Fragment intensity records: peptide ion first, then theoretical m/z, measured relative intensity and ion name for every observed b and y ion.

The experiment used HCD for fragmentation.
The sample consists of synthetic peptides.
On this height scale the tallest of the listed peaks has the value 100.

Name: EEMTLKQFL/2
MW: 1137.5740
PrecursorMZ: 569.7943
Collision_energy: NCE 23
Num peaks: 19
132.102 68 y1
259.092 82 b2
279.170 75 y2
375.231 7 y6^2
390.133 14 b3
407.229 13 y3
430.713 7 b7^2
440.752 25 y7^2
491.181 11 b4
504.247 20 b8^2
505.273 4 y8^2
535.324 100 y4
604.265 10 b5
648.408 61 y5
732.360 6 b6
749.456 82 y6
860.418 49 b7
880.496 85 y7
1007.487 34 b8

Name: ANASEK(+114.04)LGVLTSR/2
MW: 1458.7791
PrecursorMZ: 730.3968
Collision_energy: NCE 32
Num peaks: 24
175.119 7 y1
186.087 32 b2
257.124 15 b3
262.151 11 y2
344.156 3 b4
363.199 21 y3
473.199 3 b5
476.283 31 y4
494.301 6 y8^2
558.822 1 y9^2
575.351 11 y5
602.338 7 y10^2
632.373 100 y6
637.857 8 y11^2
643.341 5 b12^2
694.878 3 y12^2
715.337 6 b6
745.457 73 y7
828.421 5 b7
984.511 3 b9
987.595 35 y8
1116.637 25 y9
1203.669 29 y10
1274.706 11 y11

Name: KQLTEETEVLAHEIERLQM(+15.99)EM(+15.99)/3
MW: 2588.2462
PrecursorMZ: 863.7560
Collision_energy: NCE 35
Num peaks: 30
166.053 100 y1
257.161 63 b2
295.096 19 y2
370.245 63 b3
415.716 4 b7^2
442.131 30 y3
471.293 15 b4
480.238 11 b8^2
529.772 15 b9^2
600.335 15 b5
674.305 37 y10^2
690.362 15 b12^2
709.824 15 y11^2
729.378 19 b6
754.883 33 b13^2
766.366 11 y12^2
811.425 7 b14^2
830.425 15 b7
953.997 11 b16^2
959.468 59 b8
968.418 19 y7
1058.536 52 b9
1074.568 11 b18^2
1081.502 30 y8
1110.512 15 y18^2
1167.054 22 y19^2
1171.620 19 b10
1210.544 33 y9
1242.658 30 b11
1347.603 19 y10

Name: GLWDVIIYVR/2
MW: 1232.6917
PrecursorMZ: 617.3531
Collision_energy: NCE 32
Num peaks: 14
171.113 10 b2
175.119 12 y1
274.187 8 y2
357.192 4 b3
437.251 27 y3
472.219 15 b4
532.300 2 y8^2
550.335 56 y4
571.287 11 b5
663.419 100 y5
684.372 3 b6
762.487 55 y6
877.514 90 y7
1063.594 35 y8

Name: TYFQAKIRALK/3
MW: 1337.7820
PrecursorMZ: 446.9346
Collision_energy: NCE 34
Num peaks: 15
147.113 21 y1
260.197 5 y2
265.118 19 b2
331.234 4 y3
364.761 4 y6^2
400.279 18 y7^2
464.309 22 y8^2
487.335 14 y4
504.785 2 b8^2
537.843 100 y9^2
600.419 35 y5
619.374 24 y10^2
728.514 32 y6
799.551 88 y7
927.610 14 y8

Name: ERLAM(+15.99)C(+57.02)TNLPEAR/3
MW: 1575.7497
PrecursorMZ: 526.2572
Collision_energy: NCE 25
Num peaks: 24
175.119 1 y1
236.629 20 y4^2
246.156 8 y2
286.151 1 b2
293.171 4 y5^2
309.157 5 b5^2
375.199 3 y3
389.173 3 b6^2
439.697 5 b7^2
470.272 6 b4
472.251 100 y4
480.732 2 y8^2
496.718 14 b8^2
553.260 29 b9^2
554.250 3 y9^2
585.336 16 y5
617.308 12 b5
699.378 23 y6
777.338 4 b6
800.426 4 y7
878.386 3 b7
960.457 2 y8
992.429 15 b8
1105.513 5 b9

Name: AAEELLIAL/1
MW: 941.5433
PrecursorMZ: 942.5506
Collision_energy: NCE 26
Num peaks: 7
272.124 3 b3
401.167 11 b4
429.307 2 y4
514.251 45 b5
627.335 100 b6
740.419 34 b7
811.456 16 b8

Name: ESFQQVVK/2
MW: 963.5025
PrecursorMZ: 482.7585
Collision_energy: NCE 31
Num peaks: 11
147.113 100 y1
217.082 9 b2
246.181 91 y2
301.187 6 y5^2
345.250 44 y3
374.721 27 y6^2
473.308 58 y4
601.367 56 y5
620.267 3 b5
748.435 36 y6
835.467 11 y7

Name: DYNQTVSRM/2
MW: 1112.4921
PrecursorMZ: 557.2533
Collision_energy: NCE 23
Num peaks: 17
150.058 10 y1
279.098 40 b2
306.159 15 y2
361.187 2 y6^2
393.140 17 b3
393.191 61 y3
418.208 53 y7^2
482.728 31 b8^2
492.260 56 y4
499.740 7 y8^2
521.199 23 b4
593.308 100 y5
622.247 20 b5
721.366 50 y6
808.347 3 b7
835.409 71 y7
964.448 11 b8

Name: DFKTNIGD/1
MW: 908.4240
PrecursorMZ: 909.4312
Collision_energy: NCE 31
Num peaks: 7
391.198 27 b3
492.245 93 b4
606.288 83 b5
647.336 52 y6
719.372 100 b6
776.394 30 b7
794.404 21 y7

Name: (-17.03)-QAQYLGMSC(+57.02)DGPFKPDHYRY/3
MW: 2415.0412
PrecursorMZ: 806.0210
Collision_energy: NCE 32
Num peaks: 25
183.076 6 b2
311.135 100 b3
338.182 3 y2
474.198 22 b4
489.743 1 y7^2
501.246 3 y3
587.282 3 b5
611.804 2 y9^2
638.305 22 y4
640.315 17 y10^2
644.304 4 b6
697.828 1 y11^2
753.331 2 y5
777.843 4 y12^2
821.359 12 y13^2
850.384 32 y6
886.880 5 y14^2
915.390 41 y15^2
971.932 11 y16^2
978.479 4 y7
1053.464 3 y17^2
1125.548 1 y8
1222.600 3 y9
1279.622 6 y10
1394.649 2 y11

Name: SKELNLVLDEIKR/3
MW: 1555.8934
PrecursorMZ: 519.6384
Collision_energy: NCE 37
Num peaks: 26
175.119 66 y1
208.653 4 y3^2
216.134 30 b2
273.174 3 y4^2
286.656 8 b5^2
303.214 18 y2
330.687 15 y5^2
343.198 5 b6^2
345.177 17 b3
387.229 19 y6^2
416.298 31 y3
436.764 6 y7^2
458.261 9 b4
493.306 3 y8^2
545.341 54 y4
550.327 3 y9^2
572.304 21 b5
606.869 1 y10^2
660.367 70 y5
671.390 3 y11^2
685.388 28 b6
773.452 100 y6
784.456 6 b7
872.520 29 y7
985.604 7 y8
1099.647 5 y9

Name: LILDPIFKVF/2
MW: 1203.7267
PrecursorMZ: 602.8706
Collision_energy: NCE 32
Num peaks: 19
166.086 20 y1
227.175 100 b2
265.155 7 y2
340.259 6 b3
375.731 45 y6^2
393.250 28 y3
433.245 2 y7^2
455.286 12 b4
540.318 29 y4
552.339 4 b5
653.402 4 y5
665.423 3 b6
750.455 67 y6
812.492 4 b7
865.482 16 y7
940.587 2 b8
978.566 23 y8
1039.655 3 b9
1091.650 3 y9

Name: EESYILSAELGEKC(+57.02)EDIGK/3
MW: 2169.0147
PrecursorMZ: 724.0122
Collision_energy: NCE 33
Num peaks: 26
147.113 14 y1
204.134 65 y2
259.092 29 b2
317.218 46 y3
346.124 11 b3
432.245 14 y4
509.188 3 b4
518.242 7 y9^2
561.288 7 y5
574.784 20 y10^2
639.306 10 y11^2
674.824 30 y12^2
718.340 88 y13^2
721.319 19 y6
774.882 100 y14^2
831.424 47 y15^2
849.413 24 y7
912.956 7 y16^2
956.472 16 y17^2
978.456 12 y8
1035.478 66 y9
1148.562 29 y10
1277.604 13 y11
1348.641 13 y12
1435.673 15 y13
1548.757 3 y14